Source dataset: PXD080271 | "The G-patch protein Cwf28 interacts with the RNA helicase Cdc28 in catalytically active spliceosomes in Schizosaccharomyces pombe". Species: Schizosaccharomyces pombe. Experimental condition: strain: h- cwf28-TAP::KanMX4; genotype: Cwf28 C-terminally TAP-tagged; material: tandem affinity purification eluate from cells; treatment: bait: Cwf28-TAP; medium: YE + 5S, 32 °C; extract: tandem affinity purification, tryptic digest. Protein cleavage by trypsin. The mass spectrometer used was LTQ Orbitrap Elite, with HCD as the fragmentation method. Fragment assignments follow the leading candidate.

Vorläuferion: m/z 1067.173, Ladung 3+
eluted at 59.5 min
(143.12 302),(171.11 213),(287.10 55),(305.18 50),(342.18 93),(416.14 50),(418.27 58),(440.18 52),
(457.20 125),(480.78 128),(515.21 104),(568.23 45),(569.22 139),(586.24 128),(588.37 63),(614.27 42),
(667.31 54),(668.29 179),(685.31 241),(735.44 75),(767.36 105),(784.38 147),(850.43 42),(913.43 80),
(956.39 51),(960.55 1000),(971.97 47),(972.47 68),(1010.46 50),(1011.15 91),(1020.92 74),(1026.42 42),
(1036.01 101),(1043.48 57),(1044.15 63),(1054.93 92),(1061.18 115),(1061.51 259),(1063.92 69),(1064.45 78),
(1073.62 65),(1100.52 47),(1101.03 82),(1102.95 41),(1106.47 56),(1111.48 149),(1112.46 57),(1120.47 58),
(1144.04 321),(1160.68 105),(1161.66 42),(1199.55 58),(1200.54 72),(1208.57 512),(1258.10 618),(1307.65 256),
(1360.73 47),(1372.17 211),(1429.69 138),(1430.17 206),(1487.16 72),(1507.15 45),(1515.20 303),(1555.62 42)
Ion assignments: y3 +TGK (305.18), y4 +L (418.27), y6 +GL (588.37), y7 +F (735.44), y9 +PQ (960.55), y9(2+) (480.78), y10 +I (1073.62), y11 +S (1160.68), y13 +AE (1360.73), y16(2+) +SHD (850.43), y18(2+) +QD (971.97), y19(2+) +Q (1036.01), y20(2+) +E (1100.52), y21(2+) +S (1144.04), y22(2+) +E (1208.57), y23(2+) +V (1258.10), y24(2+) +V (1307.65), y25(2+) +E (1372.17), y26(2+) +D (1429.69), y28(2+) +GN (1515.20), b2 +AV (171.11), b4 +GN (342.18), b5 +D (457.20), b6 +E (586.24), b7 +V (685.31), b8 +V (784.38), b9 +E (913.43), b20(2+) (1063.92), b21(2+) +I (1120.47), y22-H2O(2+) (1199.55), b5-NH3 (440.18), b6-H2O (568.23), b6-NH3 (569.22), b7-H2O (667.31), b7-NH3 (668.29), b8-NH3 (767.36), b11-H2O (1111.48), b11-NH3 (1112.46), b20-H2O(2+) (1054.93), a2 (143.12), p-H2O(3+) (1061.18), p-NH3(3+) (1061.51), int(GND) (287.10), int(GNDE) (416.14), y18(2+) isotope (972.47)
Possible peptides: {"AVGNDEVVESEQQDSHDAESIPQFGLLTGK": 0.99}
Chemical formula: C135H211N37O53 | Monoisotopic mass: 3198.4953 Da | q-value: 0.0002 | Protein's organism: Schizosaccharomyces pombe | Neutral mass: 3198.497 Da